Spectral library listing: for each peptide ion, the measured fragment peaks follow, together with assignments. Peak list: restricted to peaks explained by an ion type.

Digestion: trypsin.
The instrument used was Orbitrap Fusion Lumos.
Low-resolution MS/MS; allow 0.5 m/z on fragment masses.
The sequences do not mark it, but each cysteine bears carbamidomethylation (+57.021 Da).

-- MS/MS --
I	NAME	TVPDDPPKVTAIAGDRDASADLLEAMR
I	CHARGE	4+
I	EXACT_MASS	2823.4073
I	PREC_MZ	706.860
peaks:
173.12 0.13 a2
201.16 0.05 b2
506.32 0.10 y4
619.37 0.08 y5
673.34 0.09 b14-NH3^2 or b14-H2O^2
681.97 0.12 b14^2
760.79 0.11 y14^2 or y22-H2O^3
766.75 0.65 y22^3
805.06 0.12 y23^3
843.29 0.13 y24^3 or y16-H2O^2
852.78 0.12 y16^2
875.81 1.00 y25^3
888.13 0.07 y17^2
938.35 0.07 y18^2
1047.23 0.05 b21^2
1100.77 0.09 y21^2
1149.19 0.09 y22^2
Confidence: 0.99